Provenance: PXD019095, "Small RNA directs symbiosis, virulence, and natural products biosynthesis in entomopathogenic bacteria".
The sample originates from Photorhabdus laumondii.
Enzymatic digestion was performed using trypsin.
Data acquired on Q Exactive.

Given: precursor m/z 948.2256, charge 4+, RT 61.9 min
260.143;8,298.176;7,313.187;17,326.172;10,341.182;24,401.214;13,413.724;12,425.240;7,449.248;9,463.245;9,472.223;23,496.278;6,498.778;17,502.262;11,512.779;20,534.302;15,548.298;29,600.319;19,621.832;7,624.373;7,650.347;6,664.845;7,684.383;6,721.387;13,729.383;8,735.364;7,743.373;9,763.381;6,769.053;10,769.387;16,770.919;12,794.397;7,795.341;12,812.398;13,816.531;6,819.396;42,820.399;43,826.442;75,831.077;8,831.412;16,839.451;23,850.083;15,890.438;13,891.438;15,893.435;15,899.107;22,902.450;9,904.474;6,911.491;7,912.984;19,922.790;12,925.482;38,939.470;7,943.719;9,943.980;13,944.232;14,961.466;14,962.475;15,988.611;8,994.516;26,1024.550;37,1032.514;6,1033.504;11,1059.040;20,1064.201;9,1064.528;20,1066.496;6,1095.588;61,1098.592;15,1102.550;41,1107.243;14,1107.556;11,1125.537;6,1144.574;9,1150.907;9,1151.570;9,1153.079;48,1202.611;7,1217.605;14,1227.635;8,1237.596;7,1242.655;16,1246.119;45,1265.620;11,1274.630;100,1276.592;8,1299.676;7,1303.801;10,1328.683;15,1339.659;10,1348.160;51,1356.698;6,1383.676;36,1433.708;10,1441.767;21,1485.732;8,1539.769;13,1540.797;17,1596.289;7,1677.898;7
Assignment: SPGVMKPDIVAFGGETSEYFHVLTEGSKPNITPER
Estimated confidence: firm
Not ruled out: none in contention
Mods: none; Elemental formula: C169H261N43O54S; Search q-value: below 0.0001; Source protein: S8 family serine peptidase (GPY51_10405, A0A6L9JS33); Organism: Photorhabdus laumondii; Residues whose order the peaks leave open: S1-P2, G3-V4, P7-D8, G26-K28, N30-I31, P33-R35
Assigned peaks:
ion	m/z
y23++	1274.630
y7	826.442
b11	1095.588
y24++	1348.160
y20++	1153.079
y22++	1246.119
y19++	1102.550
b9	925.482
b10	1024.550
y25++	1383.676
b11++	548.298
y17++	994.516
b4	341.182
y15++	839.451
b5	472.223
y24+++	899.107
y13	1441.767
y29+++ M+1	1064.528
y18++	1059.040
b10++	512.779
y16++	912.984
b6	600.319
a4	313.187
y20+++ M+1	769.387
b12	1242.655
y22+++ M+1	831.412
y23+++	850.083
y12	1328.683
y10	1098.592
prec-H2O++++ M+2	944.232
y21++	1217.605
b8	812.398
prec-H2O++++ M+1	943.980
y13++	721.387
y3	401.214
y7++	413.724
y25+++	922.790
y14++	770.919
y4	502.262
y23-H2O++	1265.620
y20+++	769.053
int PDI	326.172
b15++	743.373
y29+++	1064.201
y20-NH3++	1144.574
b9++	463.245
prec-H2O++++	943.719
int MK	260.143
b15	1485.732
y11	1227.635
y22+++	831.077
y6	729.383
int PDIV	425.240
y22-NH3++	1237.596
y33+++	1202.611
b12++	621.832
y15	1677.898
y12++	664.845
b13	1299.676
int PDIVA	496.278
b13++	650.347
b14	1356.698
b21++	1125.537
y16-NH3++	904.474
Looks chimeric with: GNPTVEAEVHLEGGFVGLAAAPSGASTGSR [z=3] - y9 819.396, y10 890.438, y11 961.466, y12 1032.514